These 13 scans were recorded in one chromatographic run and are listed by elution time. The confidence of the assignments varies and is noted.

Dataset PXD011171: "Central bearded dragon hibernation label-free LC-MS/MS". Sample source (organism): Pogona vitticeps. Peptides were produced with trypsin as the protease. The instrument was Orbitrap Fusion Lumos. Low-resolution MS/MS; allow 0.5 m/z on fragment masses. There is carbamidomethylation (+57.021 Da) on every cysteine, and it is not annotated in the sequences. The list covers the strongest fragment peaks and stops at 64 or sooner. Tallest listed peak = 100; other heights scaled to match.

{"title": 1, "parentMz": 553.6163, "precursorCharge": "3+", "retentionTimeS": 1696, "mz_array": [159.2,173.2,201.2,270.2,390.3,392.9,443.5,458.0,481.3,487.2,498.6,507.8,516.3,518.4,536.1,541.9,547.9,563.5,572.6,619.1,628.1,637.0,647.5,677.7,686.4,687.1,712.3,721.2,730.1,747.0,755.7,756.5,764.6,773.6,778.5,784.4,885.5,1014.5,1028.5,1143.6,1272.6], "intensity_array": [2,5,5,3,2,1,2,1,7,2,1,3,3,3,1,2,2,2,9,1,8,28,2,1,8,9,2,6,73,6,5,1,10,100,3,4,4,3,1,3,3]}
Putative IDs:
1. ISSVEEETHEKKSR | firm
Formula: C68H115N21O27
Explained intensity: 85%
Bond coverage: 10 of 13
Source protein: Myomesin-1 isoform X1 (MYOM1, A0ABM5GB75)
Position in protein: 203-216
Protein's organism: Pogona vitticeps
Order taken from the database: K11-R14
Labelled peaks: a_2 at 173.2; b_2 at 201.2; b_3-H2O at 270.2; y_7^2 at 443.5; y_12^3 at 487.2; y_8^2 at 507.8; b_5 at 516.3; y_4 at 518.4; precursor-H2O^3 at 547.9; y_9-H2O^2 at 563.5; y_9^2 at 572.6; y_10-H2O^2 or y_10-NH3^2 at 628.1; y_10^2 at 637.0; y_5 at 647.5; y_11^2 at 686.4; y_12^2 at 730.1; y_13-H2O^2 at 764.6; y_13^2 at 773.6; y_6 at 784.4; y_7 at 885.5; y_8 at 1014.5; y_9 at 1143.6; y_10 at 1272.6

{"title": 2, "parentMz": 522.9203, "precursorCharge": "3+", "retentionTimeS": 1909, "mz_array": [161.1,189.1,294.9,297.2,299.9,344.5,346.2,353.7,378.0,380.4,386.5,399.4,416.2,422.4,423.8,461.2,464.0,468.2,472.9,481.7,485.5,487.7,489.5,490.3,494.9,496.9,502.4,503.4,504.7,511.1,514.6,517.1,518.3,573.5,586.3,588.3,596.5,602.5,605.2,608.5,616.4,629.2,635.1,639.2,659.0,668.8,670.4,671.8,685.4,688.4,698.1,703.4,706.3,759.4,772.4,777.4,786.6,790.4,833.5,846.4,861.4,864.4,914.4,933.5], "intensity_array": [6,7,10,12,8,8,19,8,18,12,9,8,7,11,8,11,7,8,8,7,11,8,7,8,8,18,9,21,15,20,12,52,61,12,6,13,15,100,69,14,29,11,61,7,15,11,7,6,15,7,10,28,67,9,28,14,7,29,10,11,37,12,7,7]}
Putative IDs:
1. SRTASLSSATSGDGNR | firm
Formula: C59H103N23O27
Explained intensity: 61%
Bond coverage: 10 of 15
Source protein: Protein NDRG2 (NDRG2, A0A6J0UQN3)
Position in protein: 343-358
Protein's organism: Pogona vitticeps
Order taken from the database: S1-A4, G14-R16
Labelled peaks: y_3 at 346.2; y_7^2 at 353.7; y_8-H2O^2 at 380.4; b_4 at 416.2; b_9-H2O^2 at 422.4; y_4 at 461.2; b_10-H2O^2 at 472.9; b_10^2 at 481.7; b_5 at 503.4; precursor-H2O^3 at 517.1; y_5 at 518.3; a_6 or y_6-NH3 at 588.3; b_13-H2O^2 at 602.5; y_6 at 605.2; b_6 at 616.4; b_7-H2O at 685.4; b_7 at 703.4; y_7 at 706.3; b_8-H2O at 772.4; y_8 at 777.4; b_8 at 790.4; y_9-H2O at 846.4; b_9 at 861.4; y_9 at 864.4; y_10-H2O at 933.5

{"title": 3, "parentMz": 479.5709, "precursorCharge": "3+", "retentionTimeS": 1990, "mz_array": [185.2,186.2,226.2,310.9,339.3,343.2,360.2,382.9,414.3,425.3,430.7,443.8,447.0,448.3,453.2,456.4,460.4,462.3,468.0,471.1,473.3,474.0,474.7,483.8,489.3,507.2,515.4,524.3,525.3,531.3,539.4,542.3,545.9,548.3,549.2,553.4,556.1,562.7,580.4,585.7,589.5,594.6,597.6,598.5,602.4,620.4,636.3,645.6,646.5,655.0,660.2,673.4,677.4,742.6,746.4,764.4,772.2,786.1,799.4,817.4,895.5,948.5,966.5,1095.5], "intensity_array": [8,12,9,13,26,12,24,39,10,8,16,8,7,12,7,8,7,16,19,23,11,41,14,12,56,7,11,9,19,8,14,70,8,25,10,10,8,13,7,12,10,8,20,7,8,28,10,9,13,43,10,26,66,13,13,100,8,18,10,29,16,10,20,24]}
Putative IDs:
1. KNVEAMSGMEGRK | firm
Formula: C57H101N19O20S2
Explained intensity: 64%
Bond coverage: 9 of 12
Source protein: Troponin I, slow skeletal muscle (TNNI1, A0ABM5G6G3)
Position in protein: 142-154
Protein's organism: Pogona vitticeps
Order taken from the database: N2-V3, G11-K13
Labelled peaks: y_5^2 at 310.9; y_6^2 at 339.3; y_3-NH3 at 343.2; y_3 at 360.2; y_7^2 at 382.9; y_8^2 at 448.3; b_4-H2O at 453.2; b_9^2 or y_9-H2O^2 at 474.7; y_9^2 at 483.8; y_4 at 489.3; b_5-H2O at 524.3; b_5-NH3 at 525.3; b_10^2 or y_10-H2O^2 at 539.4; b_5 at 542.3; y_10^2 at 548.3; y_5-H2O at 602.4; y_5 at 620.4; y_12^2 at 655.0; b_6 at 673.4; y_6 at 677.4; y_7-H2O at 746.4; y_7 at 764.4; b_8-H2O at 799.4; b_8 at 817.4; y_8 at 895.5; b_9 at 948.5; y_9 at 966.5; y_10 at 1095.5

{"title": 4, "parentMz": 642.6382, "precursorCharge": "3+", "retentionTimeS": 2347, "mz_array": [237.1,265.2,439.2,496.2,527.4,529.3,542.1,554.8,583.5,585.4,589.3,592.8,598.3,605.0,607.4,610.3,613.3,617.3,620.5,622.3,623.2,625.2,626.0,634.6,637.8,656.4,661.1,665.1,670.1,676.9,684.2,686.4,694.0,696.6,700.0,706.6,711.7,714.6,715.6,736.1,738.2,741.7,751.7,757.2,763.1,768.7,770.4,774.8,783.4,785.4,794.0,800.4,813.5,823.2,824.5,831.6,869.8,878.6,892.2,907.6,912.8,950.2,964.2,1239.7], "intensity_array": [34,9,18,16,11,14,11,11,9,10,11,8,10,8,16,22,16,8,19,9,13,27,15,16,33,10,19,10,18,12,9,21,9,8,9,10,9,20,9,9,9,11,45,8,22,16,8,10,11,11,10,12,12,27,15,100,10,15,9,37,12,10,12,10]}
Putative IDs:
1. TYCYVADTKEEYAKGK | good
Formula: C85H128N20O29S
Explained intensity: 29%
Bond coverage: 6 of 15
Source protein: Myosin-3 (LOC110075072, A0ABM5FM89)
Position in protein: 69-84
Protein's organism: Pogona vitticeps
Order taken from the database: T1-Y2, A6-D7, T8-K9, E10-K16
Labelled peaks: a_2 at 237.1; b_2 at 265.2; y_9^2 at 527.4; y_14^3 at 554.8; b_10-H2O^2 at 607.4; y_11^2 at 620.5; y_12^2 at 670.1; y_13^2 at 751.7; y_7 at 824.5; y_14^2 at 831.6; y_11 at 1239.7

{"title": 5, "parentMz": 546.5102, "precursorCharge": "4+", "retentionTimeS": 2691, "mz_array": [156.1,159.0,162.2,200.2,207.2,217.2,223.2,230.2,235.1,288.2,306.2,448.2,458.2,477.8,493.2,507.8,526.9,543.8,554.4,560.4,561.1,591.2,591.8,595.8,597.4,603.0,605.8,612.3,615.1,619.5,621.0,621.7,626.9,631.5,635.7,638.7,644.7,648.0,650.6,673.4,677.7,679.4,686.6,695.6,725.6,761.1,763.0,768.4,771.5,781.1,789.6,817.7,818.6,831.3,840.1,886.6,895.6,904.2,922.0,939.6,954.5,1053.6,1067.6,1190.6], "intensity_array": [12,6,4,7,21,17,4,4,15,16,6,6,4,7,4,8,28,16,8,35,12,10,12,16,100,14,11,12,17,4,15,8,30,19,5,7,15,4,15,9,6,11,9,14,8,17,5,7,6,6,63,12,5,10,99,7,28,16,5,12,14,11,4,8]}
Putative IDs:
1. FSAAQTGMQAHVWRPGSSQH | firm
Formula: C94H139N31O28S
Explained intensity: 60%
Bond coverage: 16 of 19
Source protein: Synaptopodin 2-like protein (SYNPO2L, A0A6J0TH30)
Position in protein: 1054-1073
Protein's organism: Pogona vitticeps
Order taken from the database: P15-G16, S17-Q19
Labelled peaks: y_1 at 156.1; imm. W at 159.0; a_2 at 207.2; b_2-H2O at 217.2; b_2 at 235.1; b_3-H2O at 288.2; b_3 at 306.2; y_4 at 458.2; y_8^2 at 477.8; y_13^3 at 507.8; y_14^3 at 526.9; y_15^3 at 560.4; y_10^2 at 595.8; y_16^3 at 603.0; y_6 at 612.3; b_12^2 at 615.1; y_17^3 at 626.9; y_11^2 at 631.5; y_18^3 at 650.6; y_19^3 at 679.4; y_12^2 at 695.6; y_13^2 at 761.1; y_7 at 768.4; y_14^2 at 789.6; y_15^2 at 840.1; y_16^2 at 904.2; y_17^2 at 939.6; y_8 at 954.5; y_9 at 1053.6; y_10 at 1190.6

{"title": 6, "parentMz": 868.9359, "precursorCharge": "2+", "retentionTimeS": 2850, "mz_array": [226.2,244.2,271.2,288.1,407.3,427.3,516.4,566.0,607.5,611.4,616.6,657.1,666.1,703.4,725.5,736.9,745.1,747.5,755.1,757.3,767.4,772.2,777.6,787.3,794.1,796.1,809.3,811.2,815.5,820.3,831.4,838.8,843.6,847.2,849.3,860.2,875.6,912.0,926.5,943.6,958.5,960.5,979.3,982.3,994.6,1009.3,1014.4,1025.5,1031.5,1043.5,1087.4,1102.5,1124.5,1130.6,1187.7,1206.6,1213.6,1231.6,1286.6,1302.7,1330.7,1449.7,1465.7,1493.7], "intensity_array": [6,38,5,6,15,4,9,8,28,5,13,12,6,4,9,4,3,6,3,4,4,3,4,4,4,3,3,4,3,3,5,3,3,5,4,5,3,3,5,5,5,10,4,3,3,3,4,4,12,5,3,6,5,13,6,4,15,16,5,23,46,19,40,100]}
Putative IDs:
1. MRPPEGYEAVTVYPK | firm
Formula: C79H121N19O23S
Explained intensity: 74%
Bond coverage: 9 of 14
Source protein: PDZ and LIM domain protein 3 (PDLIM3, A0A6J0UD35)
Position in protein: 348-362
Protein's organism: Pogona vitticeps
Order taken from the database: M1-R2, P3-E5, G6-Y7, P14-K15
Labelled peaks: y_2-H2O at 226.2; y_2 at 244.2; b_2-NH3 at 271.2; b_2 at 288.1; y_3 at 407.3; b_9^2 at 516.4; y_5 or b_11-H2O^2 at 607.5; b_5 at 611.4; b_11^2 at 616.6; b_12-H2O^2 at 657.1; y_13^2 at 725.5; y_7 at 777.6; b_7 at 831.4; b_8 at 960.5; b_9-NH3 at 1014.4; b_9 at 1031.5; a_10 at 1102.5; b_10 at 1130.6; b_11-H2O at 1213.6; b_11 at 1231.6; a_12 at 1302.7; b_12 at 1330.7; y_13 at 1449.7; a_13 at 1465.7; b_13 at 1493.7

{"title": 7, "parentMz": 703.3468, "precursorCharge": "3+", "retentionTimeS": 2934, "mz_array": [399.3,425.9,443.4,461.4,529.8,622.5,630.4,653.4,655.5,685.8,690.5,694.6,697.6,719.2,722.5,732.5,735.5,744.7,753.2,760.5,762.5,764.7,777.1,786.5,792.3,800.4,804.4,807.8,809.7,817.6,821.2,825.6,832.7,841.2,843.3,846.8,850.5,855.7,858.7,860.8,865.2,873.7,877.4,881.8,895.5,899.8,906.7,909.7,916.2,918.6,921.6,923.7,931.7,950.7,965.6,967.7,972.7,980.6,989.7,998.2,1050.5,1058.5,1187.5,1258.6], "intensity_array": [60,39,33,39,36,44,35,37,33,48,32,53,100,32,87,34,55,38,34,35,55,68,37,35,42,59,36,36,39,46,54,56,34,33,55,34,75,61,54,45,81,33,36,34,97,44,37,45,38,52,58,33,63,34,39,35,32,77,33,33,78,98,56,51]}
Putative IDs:
1. RELPPEQAEYCISRMTK | firm
Formula: C89H146N26O29S2
Explained intensity: 34%
Bond coverage: 8 of 16
Source protein: Alpha-actinin-3 (ACTN3, A0A6J0V847)
Position in protein: 854-870
Protein's organism: Pogona vitticeps
Order taken from the database: R1-L3, P4-E6, S13-K17
Labelled peaks: b_3 at 399.3; b_7^2 at 425.9; b_8^2 at 461.4; y_8^2 at 529.8; y_5 at 622.5; precursor-H2O^3 at 697.6; b_6 at 722.5; y_6 at 735.5; b_7 at 850.5; y_14^2 at 855.7; y_7 at 895.5; b_8 at 921.6; b_9 at 1050.5; y_8 at 1058.5; y_9 at 1187.5; y_10 at 1258.6

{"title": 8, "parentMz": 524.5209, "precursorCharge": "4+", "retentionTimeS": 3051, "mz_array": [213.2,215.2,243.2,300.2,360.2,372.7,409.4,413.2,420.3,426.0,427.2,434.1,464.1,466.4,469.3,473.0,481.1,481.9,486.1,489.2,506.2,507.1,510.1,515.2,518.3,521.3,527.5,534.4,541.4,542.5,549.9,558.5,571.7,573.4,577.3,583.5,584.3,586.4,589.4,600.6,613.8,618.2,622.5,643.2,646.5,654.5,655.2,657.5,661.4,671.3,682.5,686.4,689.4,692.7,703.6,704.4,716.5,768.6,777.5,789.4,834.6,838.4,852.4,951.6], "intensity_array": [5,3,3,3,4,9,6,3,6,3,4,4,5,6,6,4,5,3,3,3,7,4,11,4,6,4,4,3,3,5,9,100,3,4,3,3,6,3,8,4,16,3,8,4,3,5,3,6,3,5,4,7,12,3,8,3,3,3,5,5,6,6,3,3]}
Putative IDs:
1. ELSPDFYQPGPEYLKRR | firm
Formula: C96H143N25O28
Explained intensity: 41%
Bond coverage: 6 of 16
Source protein: Junctophilin (JPH2, A0A6J0SFH7)
Position in protein: 419-435
Protein's organism: Pogona vitticeps
Order taken from the database: E1-L2, S3-P4, D5-F6, G10-R17
Labelled peaks: a_2 at 215.2; b_2 at 243.2; y_9^3 at 372.7; b_4 at 427.2; y_8^2 at 510.1; y_9^2 at 558.5; y_10-NH3^2 or y_10-H2O^2 at 613.8; b_6 at 689.4; y_11^2 at 703.6; b_7 at 852.4

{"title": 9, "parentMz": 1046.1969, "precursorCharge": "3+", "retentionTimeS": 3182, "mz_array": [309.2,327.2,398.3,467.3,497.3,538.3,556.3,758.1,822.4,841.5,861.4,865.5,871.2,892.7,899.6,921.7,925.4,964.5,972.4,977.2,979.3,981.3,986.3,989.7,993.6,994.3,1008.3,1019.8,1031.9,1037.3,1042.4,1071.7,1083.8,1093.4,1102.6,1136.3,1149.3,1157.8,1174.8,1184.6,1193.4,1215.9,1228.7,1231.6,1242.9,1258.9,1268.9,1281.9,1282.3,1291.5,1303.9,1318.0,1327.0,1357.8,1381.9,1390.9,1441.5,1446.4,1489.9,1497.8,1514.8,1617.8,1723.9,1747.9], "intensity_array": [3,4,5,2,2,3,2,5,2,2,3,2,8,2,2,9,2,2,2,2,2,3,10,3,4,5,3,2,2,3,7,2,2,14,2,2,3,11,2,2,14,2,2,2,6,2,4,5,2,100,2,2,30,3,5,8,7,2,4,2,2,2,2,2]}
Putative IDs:
1. SAPTQAPVAETIETPEPVQSGMVYRPPGAR | firm
Formula: C136H218N38O45S
Explained intensity: 70%
Bond coverage: 14 of 29
Source protein: Protein CDV3 homolog isoform X1 (CDV3, A0A6J0UI03)
Position in protein: 140-169
Protein's organism: Pogona vitticeps
Order taken from the database: S1-A2, P7-V8, T11-I12, P15-E16, P17-R25, P26-G28, A29-R30
Labelled peaks: y_5 at 497.3; b_6-H2O at 538.3; b_6 at 556.3; y_14^2 at 758.1; y_16^2 at 871.2; y_17^2 at 921.7; y_18^2 at 986.3; y_28^3 at 993.6; y_20^2 at 1093.4; b_22-H2O^2 at 1102.6; y_21^2 at 1157.8; y_22^2 at 1193.4; y_24-H2O^2 at 1282.3; y_24^2 at 1291.5; y_25^2 at 1327.0; y_26-H2O^2 at 1381.9; y_26^2 at 1390.9; y_27^2 at 1441.5; b_28^2 at 1446.4; y_28^2 at 1489.9; y_14 at 1514.8; y_16-NH3 at 1723.9

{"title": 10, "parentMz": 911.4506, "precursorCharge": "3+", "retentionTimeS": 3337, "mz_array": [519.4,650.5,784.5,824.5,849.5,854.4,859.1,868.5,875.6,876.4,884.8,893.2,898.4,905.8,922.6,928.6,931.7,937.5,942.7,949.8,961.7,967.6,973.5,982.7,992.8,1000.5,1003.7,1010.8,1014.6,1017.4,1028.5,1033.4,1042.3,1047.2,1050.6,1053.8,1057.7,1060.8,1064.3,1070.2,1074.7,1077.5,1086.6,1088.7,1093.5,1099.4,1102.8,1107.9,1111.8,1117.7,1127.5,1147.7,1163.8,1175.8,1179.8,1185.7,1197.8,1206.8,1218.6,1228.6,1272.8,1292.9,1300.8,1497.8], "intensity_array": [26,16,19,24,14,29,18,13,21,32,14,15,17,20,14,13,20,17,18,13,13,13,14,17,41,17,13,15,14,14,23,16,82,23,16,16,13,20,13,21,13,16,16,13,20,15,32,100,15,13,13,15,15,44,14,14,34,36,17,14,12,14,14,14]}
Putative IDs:
1. TITSQWKEEDATVARPAVVMPTMGN | good
Formula: C117H190N32O39S2
Explained intensity: 31%
Bond coverage: 7 of 24
Source protein: methylmalonate-semialdehyde dehydrogenase (CoA acylating) (ALDH6A1, A0A6J0UXF8)
Position in protein: 513-537
Protein's organism: Pogona vitticeps
Order taken from the database: T1-D10, A11-R15, P16-V18, P21-T22, M23-G24
Labelled peaks: y_5 at 519.4; y_6 at 650.5; b_15^2 at 859.1; precursor-H2O^3 at 905.8; b_18^2 at 992.8; b_19^2 at 1042.3; b_20^2 at 1107.9; b_22-H2O^2 at 1197.8; b_22^2 at 1206.8; b_10 at 1218.6; b_24^2 at 1300.8

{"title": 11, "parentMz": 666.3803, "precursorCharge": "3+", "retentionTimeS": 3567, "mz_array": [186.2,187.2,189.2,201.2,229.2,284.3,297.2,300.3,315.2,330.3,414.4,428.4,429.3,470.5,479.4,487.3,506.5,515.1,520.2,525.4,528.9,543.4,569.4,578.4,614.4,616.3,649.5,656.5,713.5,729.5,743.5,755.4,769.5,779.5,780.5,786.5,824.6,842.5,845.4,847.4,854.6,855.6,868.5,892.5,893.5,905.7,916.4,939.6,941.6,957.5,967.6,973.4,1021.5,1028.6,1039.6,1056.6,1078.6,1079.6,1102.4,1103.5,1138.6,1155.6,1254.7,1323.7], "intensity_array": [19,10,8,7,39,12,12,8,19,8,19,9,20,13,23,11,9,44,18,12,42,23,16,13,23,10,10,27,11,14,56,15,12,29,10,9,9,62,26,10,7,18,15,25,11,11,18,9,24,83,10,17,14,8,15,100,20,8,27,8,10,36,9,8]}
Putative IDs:
1. STLGEKLGGNVVVSLEGKPL | firm
Formula: C88H153N23O29
Explained intensity: 53%
Bond coverage: 13 of 19
Source protein: Cofilin-2 isoform X1 (CFL2, A0A6J0V8T1)
Position in protein: 147-166
Protein's organism: Pogona vitticeps
Order taken from the database: S1-T2, L3-E5, G9-N10, G17-K18, P19-L20
Labelled peaks: b_2 at 189.2; y_2 at 229.2; b_3-H2O at 284.3; y_4 at 414.4; b_10-H2O^2 at 470.5; b_10^2 at 479.4; y_5-H2O at 525.4; b_11^2 at 528.9; y_5 at 543.4; b_6 at 616.3; y_6 at 656.5; b_7 at 729.5; y_7 at 743.5; y_15^2 at 755.4; b_8-NH3 at 769.5; b_8 at 786.5; y_8-H2O at 824.6; y_8 at 842.5; b_10-H2O at 939.6; y_9 at 941.6; b_10 at 957.5; b_11 at 1056.6; b_12 at 1155.6; b_13 at 1254.7; b_14-H2O at 1323.7

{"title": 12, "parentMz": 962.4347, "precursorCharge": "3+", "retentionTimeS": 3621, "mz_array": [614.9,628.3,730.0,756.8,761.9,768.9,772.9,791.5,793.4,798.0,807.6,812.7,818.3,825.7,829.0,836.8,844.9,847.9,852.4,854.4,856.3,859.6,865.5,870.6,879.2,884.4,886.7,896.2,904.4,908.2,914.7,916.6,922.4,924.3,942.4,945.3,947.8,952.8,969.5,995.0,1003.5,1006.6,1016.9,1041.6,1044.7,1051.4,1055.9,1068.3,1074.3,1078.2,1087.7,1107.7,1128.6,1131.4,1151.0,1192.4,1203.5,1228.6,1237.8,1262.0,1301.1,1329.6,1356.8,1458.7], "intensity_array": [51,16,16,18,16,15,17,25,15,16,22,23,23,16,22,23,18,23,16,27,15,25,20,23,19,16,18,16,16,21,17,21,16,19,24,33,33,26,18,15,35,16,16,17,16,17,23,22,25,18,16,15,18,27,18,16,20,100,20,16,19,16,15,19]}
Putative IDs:
1. MTEAPLMCAYCVTEPGAGSDVAGIQTR | tentative
Labelled peaks: y_13^2 at 614.9; y_15^2 at 730.0; y_17^2 or y_8 at 859.6; y_10 at 1003.5; y_12 at 1131.4; y_13 at 1228.6; y_15 at 1458.7

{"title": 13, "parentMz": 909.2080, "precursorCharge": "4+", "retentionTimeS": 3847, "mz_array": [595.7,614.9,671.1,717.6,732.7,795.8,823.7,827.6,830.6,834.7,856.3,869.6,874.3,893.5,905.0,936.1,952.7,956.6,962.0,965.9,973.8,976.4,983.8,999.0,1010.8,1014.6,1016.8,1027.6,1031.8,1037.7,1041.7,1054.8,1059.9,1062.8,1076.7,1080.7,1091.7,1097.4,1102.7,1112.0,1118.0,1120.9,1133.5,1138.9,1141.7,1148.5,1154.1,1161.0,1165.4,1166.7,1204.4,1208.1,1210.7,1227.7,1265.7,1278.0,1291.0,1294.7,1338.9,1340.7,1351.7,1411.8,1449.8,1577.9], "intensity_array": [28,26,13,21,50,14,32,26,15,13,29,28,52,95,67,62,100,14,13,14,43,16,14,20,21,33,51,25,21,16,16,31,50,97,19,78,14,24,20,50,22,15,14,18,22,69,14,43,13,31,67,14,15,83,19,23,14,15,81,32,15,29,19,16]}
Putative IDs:
1. AAADQMEIKPLQRIEQEGDVALFQGYHSYAVR | firm
Formula: C160H249N45O50S
Explained intensity: 41%
Bond coverage: 11 of 31
Source protein: Junctophilin (JPH2, A0A6J0SFH7)
Position in protein: 558-589
Protein's organism: Pogona vitticeps
Order taken from the database: A1-E7, P10-R13, I14-D19, G25-Y26, H27-R32
Labelled peaks: b_7 at 717.6; y_6 at 732.7; b_8 at 830.6; precursor-H2O^4 at 905.0; y_8 at 952.7; b_10-H2O at 1037.7; b_19^2 at 1062.8; y_9 at 1080.7; y_19^2 at 1091.7; b_20^2 at 1112.0; b_21-H2O^2 at 1138.9; b_22^2 at 1204.4; y_10-NH3 at 1210.7; y_10 at 1227.7; b_23^2 at 1278.0; y_23^2 at 1338.9; y_11 at 1340.7; y_12 at 1411.8